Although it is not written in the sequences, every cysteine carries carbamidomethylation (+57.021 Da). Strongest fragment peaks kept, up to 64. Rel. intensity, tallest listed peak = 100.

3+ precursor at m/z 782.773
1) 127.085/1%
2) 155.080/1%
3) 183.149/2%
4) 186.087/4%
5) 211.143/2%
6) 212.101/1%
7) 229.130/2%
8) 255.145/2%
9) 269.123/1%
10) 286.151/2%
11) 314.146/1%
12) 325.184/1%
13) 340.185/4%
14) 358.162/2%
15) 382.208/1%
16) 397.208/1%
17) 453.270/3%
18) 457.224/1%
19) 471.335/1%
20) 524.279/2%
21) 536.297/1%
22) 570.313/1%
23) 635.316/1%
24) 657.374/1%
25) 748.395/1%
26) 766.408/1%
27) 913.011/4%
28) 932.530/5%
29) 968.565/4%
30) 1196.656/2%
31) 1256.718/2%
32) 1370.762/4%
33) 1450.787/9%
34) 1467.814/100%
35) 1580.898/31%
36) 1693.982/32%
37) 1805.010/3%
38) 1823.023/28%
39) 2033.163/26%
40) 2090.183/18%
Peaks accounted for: 932.530 (y10); 1256.718 (y13); 657.374 (y14++); 1370.762 (y15); 1467.814 (y16); 1580.898 (y17); 1693.982 (y18); 1823.023 (y19); 968.565 (y20++); 2033.163 (y21); 2090.183 (y22); 186.087 (b3); 314.146 (b5); 524.279 (b7); 766.408 (b9); 255.145 (y2-NH3); 1450.787 (y16-NH3); 1805.010 (y19-H2O); 635.316 (b8-H2O); 748.395 (b9-H2O); 286.151 (a5); 127.085 (int GP-CO); 155.080 (int GP); 183.149 (int PL-CO); 211.143 (int PL); 212.101 (int PGG); 325.184 (int LPGG); 340.185 (int PLE); 397.208 (int GPLE); 453.270 (int PLEL); 536.297 (int PGGPAR)
Potential peptides:
- AGGAGPLELLPGGPARPLGPGPAAPR - 0.90
Modifications: none
Share of listed intensity explained: 95%
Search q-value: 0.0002
Observed mass: 2345.297 Da

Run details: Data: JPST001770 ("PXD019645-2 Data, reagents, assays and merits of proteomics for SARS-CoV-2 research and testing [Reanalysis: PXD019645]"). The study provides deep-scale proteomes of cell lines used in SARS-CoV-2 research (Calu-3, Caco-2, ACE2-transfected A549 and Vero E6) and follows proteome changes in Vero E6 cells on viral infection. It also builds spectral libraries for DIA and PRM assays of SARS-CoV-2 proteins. Proteins were cut into peptides with trypsin. Tandem mass spectra were obtained on Orbitrap Fusion Lumos.